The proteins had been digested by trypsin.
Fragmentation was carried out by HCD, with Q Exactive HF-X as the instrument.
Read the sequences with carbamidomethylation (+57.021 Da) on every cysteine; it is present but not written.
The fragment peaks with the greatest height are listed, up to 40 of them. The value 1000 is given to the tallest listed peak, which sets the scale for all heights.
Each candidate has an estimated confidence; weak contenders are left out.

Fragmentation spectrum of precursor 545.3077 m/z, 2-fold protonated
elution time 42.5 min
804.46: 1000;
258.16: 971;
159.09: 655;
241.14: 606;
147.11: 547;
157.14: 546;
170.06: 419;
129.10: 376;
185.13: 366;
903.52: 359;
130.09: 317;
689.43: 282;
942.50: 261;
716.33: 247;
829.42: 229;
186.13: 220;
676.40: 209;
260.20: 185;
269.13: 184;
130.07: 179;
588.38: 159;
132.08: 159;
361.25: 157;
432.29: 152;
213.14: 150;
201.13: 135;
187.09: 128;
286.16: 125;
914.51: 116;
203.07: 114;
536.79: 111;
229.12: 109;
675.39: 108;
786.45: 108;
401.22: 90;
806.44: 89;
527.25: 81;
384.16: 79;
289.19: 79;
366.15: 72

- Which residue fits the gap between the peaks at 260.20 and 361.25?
  They sit 101.05 apart, and that matches threonine (T) (residue mass 101.05).

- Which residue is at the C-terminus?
  Lysine [K].

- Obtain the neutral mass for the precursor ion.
  It comes to 1088.601 Da, via (m/z − 1.00728) × 2.

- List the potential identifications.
  WVDTGVATLK 99%

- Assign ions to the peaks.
  147.11 [y1]; 260.20 [y2]; 361.25 [y3]; 432.29 [y4]; 588.38 [y6]; 689.43 [y7]; 804.46 [y8]; 903.52 [y9]; 286.16 [b2]; 129.10 [y1-H2O]; 130.09 [y1-NH3]; 786.45 [y8-H2O]; 258.16 [a2]; 536.79 [p-NH3 2+]; 159.09 [immonium W]

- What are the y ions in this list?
  y1, y2, y3, y4, y6, y7, y8 and y9.